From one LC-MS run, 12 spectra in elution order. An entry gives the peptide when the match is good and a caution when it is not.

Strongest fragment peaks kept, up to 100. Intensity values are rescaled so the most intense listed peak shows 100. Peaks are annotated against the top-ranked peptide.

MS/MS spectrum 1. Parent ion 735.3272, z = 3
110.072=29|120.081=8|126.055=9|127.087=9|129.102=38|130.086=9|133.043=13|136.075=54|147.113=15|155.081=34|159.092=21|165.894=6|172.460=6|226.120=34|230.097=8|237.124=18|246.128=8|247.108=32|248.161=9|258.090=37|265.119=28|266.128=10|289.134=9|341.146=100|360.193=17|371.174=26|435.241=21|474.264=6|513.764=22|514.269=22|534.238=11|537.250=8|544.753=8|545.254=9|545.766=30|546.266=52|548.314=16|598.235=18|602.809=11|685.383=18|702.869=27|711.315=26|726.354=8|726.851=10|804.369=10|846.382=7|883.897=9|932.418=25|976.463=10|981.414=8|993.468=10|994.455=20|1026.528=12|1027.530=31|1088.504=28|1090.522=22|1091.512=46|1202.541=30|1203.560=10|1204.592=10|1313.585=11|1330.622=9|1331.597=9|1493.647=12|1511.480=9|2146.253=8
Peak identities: {"147.113": "y1 +K", "435.241": "y3 +C(+57.02)K", "548.314": "y4 +I", "685.383": "y5 +H", "1088.504": "y9", "544.753": "y9 2+", "1202.541": "y10 +N", "1330.622": "y11 +Q", "1493.647": "y12 +Y", "883.897": "y14 2+ +C(+57.02)L", "932.418": "y15 2+ +P", "155.081": "b2 +PG", "226.120": "b3 +A", "341.146": "b4 +D", "598.235": "b6 +PC(+57.02)", "711.315": "b7 +L", "129.102": "y1-H2O", "130.086": "y1-NH3", "1313.585": "y11-NH3", "981.414": "y16-NH3 2+", "127.087": "a2", "230.097": "int(PC(+57.02)-CO)", "258.090": "int(PC(+57.02))", "289.134": "int(C(+57.02)K)", "371.174": "int(PC(+57.02)L)", "534.238": "int(PC(+57.02)LY)", "110.072": "imm. H", "133.043": "imm. C(cam)", "136.075": "imm. Y", "545.254": "y9 2+ isotope"}
Candidate peptides:
1) PGADPC(+57.02)LYQNGGC(+57.02)EHIC(+57.02)KK (prob. 0.99)
Protein: Pro-epidermal growth factor (EGF, P01133) | Order taken from the database: P1-G2, G11-E14, C17-K18

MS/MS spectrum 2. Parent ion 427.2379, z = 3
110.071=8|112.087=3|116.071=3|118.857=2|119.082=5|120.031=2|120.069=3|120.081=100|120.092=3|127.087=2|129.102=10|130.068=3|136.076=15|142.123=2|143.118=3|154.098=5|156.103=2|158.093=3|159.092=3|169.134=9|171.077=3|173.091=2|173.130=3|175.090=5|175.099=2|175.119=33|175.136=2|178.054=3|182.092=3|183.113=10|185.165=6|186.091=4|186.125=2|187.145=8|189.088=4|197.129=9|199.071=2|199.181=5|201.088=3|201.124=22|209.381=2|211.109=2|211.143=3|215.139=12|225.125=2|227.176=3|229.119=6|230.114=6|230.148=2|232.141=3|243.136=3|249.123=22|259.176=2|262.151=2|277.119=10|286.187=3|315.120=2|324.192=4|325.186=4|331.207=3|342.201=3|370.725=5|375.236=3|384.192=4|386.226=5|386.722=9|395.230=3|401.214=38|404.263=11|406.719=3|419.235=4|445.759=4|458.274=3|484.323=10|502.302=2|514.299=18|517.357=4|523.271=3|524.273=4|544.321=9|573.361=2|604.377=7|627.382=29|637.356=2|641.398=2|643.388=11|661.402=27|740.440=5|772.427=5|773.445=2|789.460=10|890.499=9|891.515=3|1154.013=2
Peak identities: {"175.119": "y1 +R", "404.263": "y3 +TK", "259.176": "y4 2+ +I", "604.377": "y5 +S", "661.402": "y6 +G", "331.207": "y6 2+", "789.460": "y7 +Q", "395.230": "y7 2+", "890.499": "y8 +T", "445.759": "y8 2+", "502.302": "y9 2+ +L", "277.119": "b2 +FE", "158.093": "y1-NH3", "286.187": "y2-NH3", "643.388": "y6-H2O", "772.427": "y7-NH3", "386.226": "y7-H2O 2+", "386.722": "y7-NH3 2+", "249.123": "a2", "173.130": "int(SI-CO)", "183.113": "int(SI-H2O)", "187.145": "int(LT-CO)", "197.129": "int(LT-H2O)", "201.124": "int(SI)", "215.139": "int(LT)", "225.125": "int(EL-H2O)", "230.114": "int(TQ)", "243.136": "int(EL)", "112.087": "imm. R-NH3", "120.081": "imm. F"}
Candidate peptides:
1) FELTQGSITKR (prob. 0.99)
Protein: Multimerin-2 (MMRN2, Q9H8L6) | Order taken from the database: F1-E2, T9-K10

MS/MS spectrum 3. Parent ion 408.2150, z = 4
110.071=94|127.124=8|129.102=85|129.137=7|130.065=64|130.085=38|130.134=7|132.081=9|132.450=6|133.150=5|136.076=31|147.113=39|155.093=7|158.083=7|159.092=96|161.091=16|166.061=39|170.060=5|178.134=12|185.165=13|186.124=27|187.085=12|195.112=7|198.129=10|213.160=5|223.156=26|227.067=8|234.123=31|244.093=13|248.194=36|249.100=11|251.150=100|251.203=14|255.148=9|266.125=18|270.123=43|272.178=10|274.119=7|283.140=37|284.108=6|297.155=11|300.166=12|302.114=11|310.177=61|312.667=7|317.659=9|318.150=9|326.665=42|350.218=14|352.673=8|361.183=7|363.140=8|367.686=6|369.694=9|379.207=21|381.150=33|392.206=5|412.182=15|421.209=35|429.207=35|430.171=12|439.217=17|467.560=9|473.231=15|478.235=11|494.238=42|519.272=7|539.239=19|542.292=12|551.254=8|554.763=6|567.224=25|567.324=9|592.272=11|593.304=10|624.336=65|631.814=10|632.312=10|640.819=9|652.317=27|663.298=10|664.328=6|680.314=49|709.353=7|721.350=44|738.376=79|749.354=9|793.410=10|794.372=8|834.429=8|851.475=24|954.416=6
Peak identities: {"147.113": "y1 +K", "310.177": "y2 +Y", "439.217": "y3 +E", "567.324": "y4 +K", "624.336": "y5 +G", "312.667": "y5 2+", "738.376": "y6 +N", "369.694": "y6 2+", "851.475": "y7 +L", "519.272": "y8 2+ +W", "640.819": "y10 2+ +QD", "709.353": "y11 2+ +H", "473.231": "y11 3+", "213.160": "b2 +VL", "350.218": "b3 +H", "593.304": "b5 +QD", "297.155": "b5 2+", "129.102": "y1-H2O", "130.085": "y1-NH3", "421.209": "y3-H2O", "721.350": "y6-NH3", "361.183": "y6-NH3 2+", "834.429": "y7-NH3", "631.814": "y10-H2O 2+", "632.312": "y10-NH3 2+", "652.317": "b11-NH3 2+", "185.165": "a2", "186.124": "int(GK)", "223.156": "int(LH-CO)", "244.093": "int(QD)", "251.150": "int(LH)", "266.125": "int(HQ)", "274.119": "int(DW-CO)", "300.166": "int(NGK)", "302.114": "int(DW)", "379.207": "int(LHQ)", "381.150": "int(HQD)", "429.207": "int(NGKE)", "430.171": "int(QDW)", "494.238": "int(LHQD)", "110.071": "imm. H", "136.076": "imm. Y", "159.092": "imm. W"}
Candidate peptides:
1) VLHQDWLNGKEYK (prob. 0.99)
Order taken from the database: V1-L2, Q4-D5

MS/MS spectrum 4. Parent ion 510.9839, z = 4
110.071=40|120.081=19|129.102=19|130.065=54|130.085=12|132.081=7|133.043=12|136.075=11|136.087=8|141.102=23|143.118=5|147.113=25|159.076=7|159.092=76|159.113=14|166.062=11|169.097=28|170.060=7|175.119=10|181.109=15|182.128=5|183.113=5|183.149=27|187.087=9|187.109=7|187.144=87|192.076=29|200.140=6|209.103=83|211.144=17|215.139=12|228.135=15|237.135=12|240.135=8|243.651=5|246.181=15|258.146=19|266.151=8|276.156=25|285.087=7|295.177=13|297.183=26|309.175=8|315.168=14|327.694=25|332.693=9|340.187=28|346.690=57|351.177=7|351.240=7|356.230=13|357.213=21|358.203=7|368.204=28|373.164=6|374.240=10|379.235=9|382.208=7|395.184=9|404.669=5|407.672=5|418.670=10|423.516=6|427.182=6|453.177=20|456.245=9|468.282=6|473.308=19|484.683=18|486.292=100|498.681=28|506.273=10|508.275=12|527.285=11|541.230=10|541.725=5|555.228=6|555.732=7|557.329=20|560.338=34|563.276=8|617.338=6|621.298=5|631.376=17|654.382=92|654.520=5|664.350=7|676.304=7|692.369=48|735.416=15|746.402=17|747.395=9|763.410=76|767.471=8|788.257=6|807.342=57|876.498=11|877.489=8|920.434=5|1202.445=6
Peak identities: {"147.113": "y1 +K", "246.181": "y2 +V", "374.240": "y3 +Q", "473.308": "y4 +V", "560.338": "y5 +S", "631.376": "y6 +A", "746.402": "y7 +D", "209.103": "b2 +AH", "395.184": "b3 +W", "676.304": "b6 +SGH", "418.670": "b7 2+ +C(+57.02)", "498.681": "b8 2+ +C(+57.02)", "555.228": "b9 2+ +L", "129.102": "y1-H2O", "130.085": "y1-NH3", "356.230": "y3-H2O", "357.213": "y3-NH3", "181.109": "a2", "240.135": "int(ASV-H2O)", "258.146": "int(ASV)", "315.168": "int(SVQ)", "110.071": "imm. H", "133.043": "imm. C(cam)", "159.092": "imm. W", "555.732": "b9 2+ isotope"}
Candidate peptides:
1) AHWSGHC(+57.02)C(+57.02)LWDASVQVK (prob. 0.99)
Protein: Uromodulin (UMOD, P07911) | Order taken from the database: A1-H2, S4-H6

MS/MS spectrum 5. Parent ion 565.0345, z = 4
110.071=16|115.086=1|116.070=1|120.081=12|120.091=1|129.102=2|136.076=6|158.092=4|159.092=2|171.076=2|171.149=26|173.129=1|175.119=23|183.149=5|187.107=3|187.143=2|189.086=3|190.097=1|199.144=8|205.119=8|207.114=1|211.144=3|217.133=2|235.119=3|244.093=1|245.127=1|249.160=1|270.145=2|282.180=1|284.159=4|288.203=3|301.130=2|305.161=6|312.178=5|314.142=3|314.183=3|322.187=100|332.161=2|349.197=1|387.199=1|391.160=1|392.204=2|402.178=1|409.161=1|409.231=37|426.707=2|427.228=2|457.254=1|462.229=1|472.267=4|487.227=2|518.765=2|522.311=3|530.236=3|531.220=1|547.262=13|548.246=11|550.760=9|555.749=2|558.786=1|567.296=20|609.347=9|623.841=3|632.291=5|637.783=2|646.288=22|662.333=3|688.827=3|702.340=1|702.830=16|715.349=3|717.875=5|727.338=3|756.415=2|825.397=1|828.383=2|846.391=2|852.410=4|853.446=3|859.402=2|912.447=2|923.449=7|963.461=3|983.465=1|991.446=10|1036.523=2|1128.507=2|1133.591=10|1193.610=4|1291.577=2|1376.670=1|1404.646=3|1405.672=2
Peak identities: {"175.119": "y1 +R", "312.178": "y2 +H", "409.231": "y3 +P", "205.119": "y3 2+", "522.311": "y4 +L", "609.347": "y5 +S", "756.415": "y6 +F", "387.199": "b3 +TRE", "727.338": "b6 +PQD", "828.383": "b7 +T", "991.446": "b8 +Y", "1128.507": "b9 +H", "1291.577": "b10 +Y", "646.288": "b10 2+", "1404.646": "b11 +L", "702.830": "b11 2+", "158.092": "y1-NH3", "392.204": "y3-NH3", "487.227": "b8-H2O 2+", "555.749": "b9-H2O 2+", "859.402": "b14-H2O 2+", "332.161": "int(PFS)", "402.178": "int(TYH)", "110.071": "imm. H", "120.081": "imm. F", "136.076": "imm. Y"}
Candidate peptides:
1) TREPQDTYHYLPFSLPHR (prob. 0.99)
Protein: Clusterin (CLU, P10909) | Order taken from the database: T1-E3, P4-D6

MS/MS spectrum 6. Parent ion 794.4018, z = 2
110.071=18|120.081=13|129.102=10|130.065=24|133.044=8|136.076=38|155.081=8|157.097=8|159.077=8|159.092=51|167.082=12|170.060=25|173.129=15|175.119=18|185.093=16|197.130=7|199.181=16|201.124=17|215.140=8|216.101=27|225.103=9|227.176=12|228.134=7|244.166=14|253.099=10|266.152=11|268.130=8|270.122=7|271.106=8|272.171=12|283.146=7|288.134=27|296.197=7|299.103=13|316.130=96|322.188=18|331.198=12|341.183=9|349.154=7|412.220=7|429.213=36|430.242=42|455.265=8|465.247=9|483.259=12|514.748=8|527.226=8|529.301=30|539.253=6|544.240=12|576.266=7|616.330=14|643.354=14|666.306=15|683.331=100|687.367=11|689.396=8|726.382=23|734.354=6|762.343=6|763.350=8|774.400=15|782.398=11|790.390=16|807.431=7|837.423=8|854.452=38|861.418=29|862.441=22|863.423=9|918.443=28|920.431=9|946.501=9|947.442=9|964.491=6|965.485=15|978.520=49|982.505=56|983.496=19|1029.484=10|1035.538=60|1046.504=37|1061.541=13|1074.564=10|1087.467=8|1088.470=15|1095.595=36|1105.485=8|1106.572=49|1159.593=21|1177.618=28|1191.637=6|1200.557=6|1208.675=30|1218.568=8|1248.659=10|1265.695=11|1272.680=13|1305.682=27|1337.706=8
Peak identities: {"272.171": "y2 +RP", "430.242": "y4 +GT", "529.301": "y5 +V", "643.354": "y6 +N", "790.390": "y7 +M(+15.99)", "918.443": "y8 +Q", "1046.504": "y9 +Q", "1159.593": "y10 +L", "1272.680": "y11 +L", "316.130": "b2 +WE", "429.213": "b3 +L", "854.452": "y8-CH4SO", "982.505": "y9-CH4SO", "1029.484": "y9-NH3", "514.748": "y9-H2O 2+", "1095.595": "y10-CH4SO", "1208.675": "y11-CH4SO", "288.134": "a2", "159.092": "imm. W"}
Candidate peptides:
1) WELLQQM(+15.99)NVGTRP (prob. 0.99)
Protein: Keratin, type II cytoskeletal 2 epidermal (KRT2, P35908) | Order taken from the database: W1-E2, G10-T11, R12-P13

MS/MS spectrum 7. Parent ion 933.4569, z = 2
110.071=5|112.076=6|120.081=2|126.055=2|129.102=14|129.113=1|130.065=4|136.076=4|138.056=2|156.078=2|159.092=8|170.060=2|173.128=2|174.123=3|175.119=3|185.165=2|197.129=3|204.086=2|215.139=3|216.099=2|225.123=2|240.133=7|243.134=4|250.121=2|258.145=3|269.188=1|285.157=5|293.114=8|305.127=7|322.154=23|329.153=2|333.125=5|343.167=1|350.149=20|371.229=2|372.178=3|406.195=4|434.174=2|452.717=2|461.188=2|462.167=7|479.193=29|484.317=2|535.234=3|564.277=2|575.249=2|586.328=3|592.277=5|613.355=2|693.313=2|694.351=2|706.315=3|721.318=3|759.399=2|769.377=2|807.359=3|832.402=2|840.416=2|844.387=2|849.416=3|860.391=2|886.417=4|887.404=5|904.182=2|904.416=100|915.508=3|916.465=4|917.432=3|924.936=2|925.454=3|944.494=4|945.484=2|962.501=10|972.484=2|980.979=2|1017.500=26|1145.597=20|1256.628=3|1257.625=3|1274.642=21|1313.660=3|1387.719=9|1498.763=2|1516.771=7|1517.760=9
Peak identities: {"175.119": "y1 +R", "329.153": "y3 +N(-17.03)G", "706.315": "y6 +TFE", "807.359": "y7 +T", "904.416": "y8 +P", "452.717": "y8 2+", "1017.500": "y9 +I", "1145.597": "y10 +K", "1274.642": "y11 +E", "1387.719": "y12 +I", "1516.771": "y13 +E", "840.416": "y14 2+ +Y", "350.149": "b2 +WY", "479.193": "b3 +E", "592.277": "b4 +I", "721.318": "b5 +E", "849.416": "b6 +K", "962.501": "b7 +I", "769.377": "b12 2+", "886.417": "y8-H2O", "1256.628": "y11-H2O", "1257.625": "y11-NH3", "1498.763": "y13-H2O", "461.188": "b3-H2O", "944.494": "b7-H2O", "945.484": "b7-NH3", "322.154": "a2", "924.936": "precursor-NH3 2+", "215.139": "int(EI-CO)", "225.123": "int(EI-H2O)", "240.133": "int(EK-H2O)", "243.134": "int(EI)", "258.145": "int(EK)", "293.114": "int(YE)", "371.229": "int(IEK)", "372.178": "int(EIE)", "406.195": "int(YEI)", "120.081": "imm. F", "129.113": "imm. R", "136.076": "imm. Y", "159.092": "imm. W"}
Candidate peptides:
1) WYEIEKIPTTFEN(-17.03)GR (prob. 0.70)

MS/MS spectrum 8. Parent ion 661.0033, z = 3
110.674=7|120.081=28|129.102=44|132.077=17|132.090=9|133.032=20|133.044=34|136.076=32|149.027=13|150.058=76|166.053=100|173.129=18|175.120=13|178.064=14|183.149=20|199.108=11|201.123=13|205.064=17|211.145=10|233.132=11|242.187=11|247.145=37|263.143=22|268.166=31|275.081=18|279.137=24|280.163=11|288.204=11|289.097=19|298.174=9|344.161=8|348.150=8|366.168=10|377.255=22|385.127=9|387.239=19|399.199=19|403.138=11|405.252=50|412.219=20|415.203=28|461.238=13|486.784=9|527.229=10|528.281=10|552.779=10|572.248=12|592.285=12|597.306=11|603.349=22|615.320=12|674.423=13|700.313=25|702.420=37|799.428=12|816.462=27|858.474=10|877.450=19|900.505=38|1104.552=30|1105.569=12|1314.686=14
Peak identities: {"166.053": "y1 +M(+15.99)", "279.137": "y2 +L", "366.168": "y3 +S", "877.450": "y8", "242.187": "b2 +KI", "405.252": "b3 +Y", "603.349": "b5 +PT", "702.420": "b6 +V", "816.462": "b7 +N", "1104.552": "b9 +C(+57.02)Q", "552.779": "b9 2+", "1314.686": "b11 +PL", "461.238": "y4-H2O", "592.285": "y5-H2O", "387.239": "b3-H2O", "799.428": "b7-NH3", "377.255": "a3", "674.423": "a6", "268.166": "int(PLG)", "280.163": "int(PTV-H2O)", "298.174": "int(PTV)", "403.138": "int(NC(+57.02)Q)", "412.219": "int(PTVN)", "572.248": "int(PTVNC(+57.02))", "700.313": "int(PTVNC(+57.02)Q)", "133.044": "imm. C(cam)", "136.076": "imm. Y"}
Candidate peptides:
1) KIYPTVNC(+57.02)QPLGMISLM(+15.99) (prob. 0.70)
2) KIYPTVNC(+57.02)QPLGM(+15.99)ISLM (prob. 0.25)
The peaks do not settle the modification site.
Protein: Kininogen-1 (KNG1, P01042)

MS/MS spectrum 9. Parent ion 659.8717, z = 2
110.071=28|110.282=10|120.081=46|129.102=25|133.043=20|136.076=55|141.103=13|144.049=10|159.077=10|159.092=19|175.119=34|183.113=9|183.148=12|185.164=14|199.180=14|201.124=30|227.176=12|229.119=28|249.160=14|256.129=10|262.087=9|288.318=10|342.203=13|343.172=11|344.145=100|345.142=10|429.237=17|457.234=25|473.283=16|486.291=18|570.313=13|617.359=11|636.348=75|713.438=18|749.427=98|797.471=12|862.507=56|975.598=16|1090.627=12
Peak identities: {"175.119": "y1 +R", "473.283": "y4 +INA", "636.348": "y5 +Y", "749.427": "y6 +L", "862.507": "y7 +L", "975.598": "y8 +L", "1090.627": "y9 +D", "229.119": "b2 +LD", "344.145": "b3 +D", "457.234": "b4 +L", "570.313": "b5 +L", "343.172": "y3-NH3", "201.124": "a2", "429.237": "a4", "199.180": "int(LL-CO)", "227.176": "int(LL)", "342.203": "int(DLL)", "136.076": "imm. Y"}
Candidate peptides:
1) LDDLLLYINAR (prob. 0.99)
Protein: Olfactomedin-4 (OLFM4, Q6UX06) | Order taken from the database: L1-D2, I8-A10

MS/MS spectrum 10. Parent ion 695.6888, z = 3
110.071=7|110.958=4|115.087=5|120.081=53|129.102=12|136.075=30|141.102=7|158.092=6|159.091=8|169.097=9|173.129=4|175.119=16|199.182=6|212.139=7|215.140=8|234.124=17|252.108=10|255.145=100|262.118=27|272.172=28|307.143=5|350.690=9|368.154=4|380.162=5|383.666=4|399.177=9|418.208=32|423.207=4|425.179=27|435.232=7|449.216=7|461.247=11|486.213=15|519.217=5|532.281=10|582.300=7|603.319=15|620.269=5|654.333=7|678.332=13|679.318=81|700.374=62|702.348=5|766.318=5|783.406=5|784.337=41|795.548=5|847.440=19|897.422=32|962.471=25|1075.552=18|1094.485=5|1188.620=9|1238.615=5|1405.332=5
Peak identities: {"175.119": "y1 +R", "461.247": "y5", "532.281": "y6 +A", "603.319": "y7 +A", "700.374": "y8 +P", "350.690": "y8 2+", "847.440": "y9 +F", "962.471": "y10 +D", "1075.552": "y11 +L", "252.108": "b2 +(+43.01)-AH", "399.177": "b3 +F", "486.213": "b4 +S", "784.337": "b7 +PSN", "897.422": "b8 +I", "449.216": "b8 2+", "1238.615": "b11 +ILD", "158.092": "y1-NH3", "383.666": "b7-H2O 2+", "141.102": "int(PA-CO)", "169.097": "int(PA)", "110.071": "imm. H", "120.081": "imm. F"}
Candidate peptides:
1) (+43.01)-AHFSPSNIILDFPAAGSAAR (prob. 0.90)
Protein: Sulfhydryl oxidase 1 (QSOX1, O00391) | Order taken from the database: A1-H2, P5-N7, G16-A19

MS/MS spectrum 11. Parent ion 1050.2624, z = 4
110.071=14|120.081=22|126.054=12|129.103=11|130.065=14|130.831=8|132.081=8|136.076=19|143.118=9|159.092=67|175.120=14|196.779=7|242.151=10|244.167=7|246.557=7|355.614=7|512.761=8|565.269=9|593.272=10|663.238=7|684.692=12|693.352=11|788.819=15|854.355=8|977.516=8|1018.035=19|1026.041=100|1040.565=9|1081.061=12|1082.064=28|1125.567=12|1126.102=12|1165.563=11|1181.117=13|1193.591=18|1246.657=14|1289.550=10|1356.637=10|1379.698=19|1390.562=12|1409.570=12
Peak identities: {"175.120": "y1 +R", "693.352": "y5", "1165.563": "y9", "1379.698": "y11 +TL", "977.516": "y16 2+", "1026.041": "y17 2+ +P", "1246.657": "y21 2+", "593.272": "b5", "1081.061": "y18-H2O 2+", "1181.117": "y20-H2O 2+", "1390.562": "b12-NH3", "110.071": "imm. H", "120.081": "imm. F", "136.076": "imm. Y", "159.092": "imm. W"}
Candidate peptides:
1) FPANYPNNQNC(+57.02)SWIIQ(+0.98)AQPPLNHITLSFTHFELER (prob. 0.25)
2) FPANYPNNQNC(+57.02)SWIIQAQ(+0.98)PPLNHITLSFTHFELER (prob. 0.20)
3) FPANYPNN(+0.98)QNC(+57.02)SWIIQAQPPLNHITLSFTHFELER (prob. 0.10)
4) FPANYPNNQN(+0.98)C(+57.02)SWIIQAQPPLNHITLSFTHFELER (prob. 0.10)

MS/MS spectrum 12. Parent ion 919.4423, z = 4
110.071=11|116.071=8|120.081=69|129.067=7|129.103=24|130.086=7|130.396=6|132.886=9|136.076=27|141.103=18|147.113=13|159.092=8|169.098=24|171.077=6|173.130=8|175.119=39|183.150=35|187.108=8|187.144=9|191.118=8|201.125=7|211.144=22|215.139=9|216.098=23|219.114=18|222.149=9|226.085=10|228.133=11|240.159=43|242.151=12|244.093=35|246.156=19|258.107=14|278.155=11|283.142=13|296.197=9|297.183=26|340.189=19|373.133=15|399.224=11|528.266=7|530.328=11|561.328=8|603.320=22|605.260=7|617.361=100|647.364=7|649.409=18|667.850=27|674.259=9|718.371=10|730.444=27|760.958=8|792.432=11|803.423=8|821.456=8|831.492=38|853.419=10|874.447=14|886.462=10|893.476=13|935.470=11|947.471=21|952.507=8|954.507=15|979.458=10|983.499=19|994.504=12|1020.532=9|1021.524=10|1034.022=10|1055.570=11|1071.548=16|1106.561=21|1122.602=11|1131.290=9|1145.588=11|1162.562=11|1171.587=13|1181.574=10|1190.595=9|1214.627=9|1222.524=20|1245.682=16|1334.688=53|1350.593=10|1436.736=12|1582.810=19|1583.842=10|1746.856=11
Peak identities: {"175.119": "y1 +R", "649.409": "y5", "893.476": "y7 +ED", "994.504": "y8 +T", "1122.602": "y9 +K", "1334.688": "y11 +PN(+0.98)", "667.850": "y11 2+", "718.371": "y12 2+ +T", "1582.810": "y13 +F", "528.266": "y13 3+", "1106.561": "y18 2+", "244.093": "b2 +NE", "373.133": "b3 +E", "1222.524": "b10", "226.085": "b2-H2O", "216.098": "a2", "120.081": "imm. F", "136.076": "imm. Y"}
Candidate peptides:
1) NEEYN(+0.98)KSVQEIQATFFYFTPN(+0.98)KTEDTIFLR (prob. 0.60)
2) NEEYNKSVQ(+0.98)EIQATFFYFTPN(+0.98)KTEDTIFLR (prob. 0.20)
The peaks do not settle the modification site.

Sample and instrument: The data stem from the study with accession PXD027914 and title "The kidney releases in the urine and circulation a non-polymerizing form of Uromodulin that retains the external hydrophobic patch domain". organism=Homo sapiens. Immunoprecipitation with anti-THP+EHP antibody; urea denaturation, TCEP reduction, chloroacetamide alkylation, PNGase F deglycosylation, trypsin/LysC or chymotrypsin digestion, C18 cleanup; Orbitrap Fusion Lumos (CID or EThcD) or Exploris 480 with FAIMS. Sample conditions: material: urine; method: Orbitrap Exploris 480, FAIMS 3 compensation voltages, 180 min gradient. Proteins were digested with trypsin. Tandem mass spectra were obtained by HCD.